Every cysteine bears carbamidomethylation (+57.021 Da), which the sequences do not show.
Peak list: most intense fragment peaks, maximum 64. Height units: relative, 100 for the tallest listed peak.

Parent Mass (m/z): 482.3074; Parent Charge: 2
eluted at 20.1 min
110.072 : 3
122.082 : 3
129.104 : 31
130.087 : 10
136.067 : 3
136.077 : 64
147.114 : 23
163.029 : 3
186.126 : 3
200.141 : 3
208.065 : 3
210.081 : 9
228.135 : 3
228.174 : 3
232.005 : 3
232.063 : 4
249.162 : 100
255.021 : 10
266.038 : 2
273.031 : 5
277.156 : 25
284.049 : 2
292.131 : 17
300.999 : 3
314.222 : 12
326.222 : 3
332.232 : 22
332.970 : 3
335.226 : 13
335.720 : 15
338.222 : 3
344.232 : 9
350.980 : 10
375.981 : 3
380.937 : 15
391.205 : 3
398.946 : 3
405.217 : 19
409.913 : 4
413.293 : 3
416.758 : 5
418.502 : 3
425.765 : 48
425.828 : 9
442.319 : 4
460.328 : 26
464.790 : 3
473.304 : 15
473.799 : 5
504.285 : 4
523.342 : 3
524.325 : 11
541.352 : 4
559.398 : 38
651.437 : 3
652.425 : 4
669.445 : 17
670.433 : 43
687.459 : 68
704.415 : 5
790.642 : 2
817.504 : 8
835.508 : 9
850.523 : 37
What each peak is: y1-H2O at 129.104; y1-NH3 at 130.087; imm. Y at 136.077; y1 at 147.114; internal KG at 186.126; internal QV-CO at 200.141; internal QV at 228.135; internal VK at 228.174; a2 at 249.162; b2 at 277.156; internal YQ at 292.131; y3-H2O at 314.222; y3 at 332.232; y6-NH3++ at 335.720; y6++ at 344.232; b3 at 405.217; internal VKGK at 413.293; y7++ at 425.765; y4-H2O at 442.319; y4 at 460.328; precursor-H2O++ at 473.304; precursor-NH3++ at 473.799; b4 at 504.285; y5 at 559.398; y6-NH3 at 670.433; y6 at 687.459; b7 at 817.504; y7 at 850.523
Call: LYQVKGKK
Certainty: 0.99
Elemental formula: C45H78N12O11 | Bonds covered: 6 of 7 | Protein's organism: Homo sapiens | Observed mass: 962.600 Da | Residues the ladder does not order: G6-K7

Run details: The origin of the sample is Homo sapiens. Digestion protease: trypsin. These are HCD spectra.